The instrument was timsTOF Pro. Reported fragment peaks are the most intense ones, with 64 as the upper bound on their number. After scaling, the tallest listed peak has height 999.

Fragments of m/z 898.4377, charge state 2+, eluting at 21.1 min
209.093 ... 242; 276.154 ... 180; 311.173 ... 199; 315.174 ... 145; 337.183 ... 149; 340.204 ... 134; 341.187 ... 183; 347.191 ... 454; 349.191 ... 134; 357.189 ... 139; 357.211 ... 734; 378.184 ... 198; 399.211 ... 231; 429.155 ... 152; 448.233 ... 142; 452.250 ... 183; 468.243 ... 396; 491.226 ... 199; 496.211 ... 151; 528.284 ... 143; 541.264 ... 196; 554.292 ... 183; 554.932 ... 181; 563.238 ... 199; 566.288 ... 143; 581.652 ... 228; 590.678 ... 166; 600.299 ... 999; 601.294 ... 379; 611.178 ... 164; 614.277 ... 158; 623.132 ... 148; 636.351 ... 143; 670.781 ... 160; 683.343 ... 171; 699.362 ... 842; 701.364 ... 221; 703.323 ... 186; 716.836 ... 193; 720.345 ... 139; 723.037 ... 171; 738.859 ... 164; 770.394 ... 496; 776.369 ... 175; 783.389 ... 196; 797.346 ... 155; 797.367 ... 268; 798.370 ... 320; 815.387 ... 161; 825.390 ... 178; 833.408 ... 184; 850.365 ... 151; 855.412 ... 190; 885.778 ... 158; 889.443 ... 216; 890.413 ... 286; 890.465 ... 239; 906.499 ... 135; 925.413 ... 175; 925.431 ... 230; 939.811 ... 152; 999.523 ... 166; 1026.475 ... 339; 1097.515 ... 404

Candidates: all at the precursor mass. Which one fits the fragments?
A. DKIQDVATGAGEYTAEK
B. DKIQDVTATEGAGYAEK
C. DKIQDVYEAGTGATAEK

A fits best.

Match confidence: 0.99
Fragment ions:
276.154 → y(2)
347.191 → y(3)
357.211 → b(3)
448.233 → y(4)
468.243 → b(4)-NH3
600.299 → b(5)
699.362 → b(6)
716.836 → b(14)-NH3^2
720.345 → y(14)^2
770.394 → b(7)
797.367 → y(7)
825.390 → b(16)^2
889.443 → prec-H2O^2
925.431 → y(9)
999.523 → b(10)
1026.475 → y(10)
1097.515 → y(11)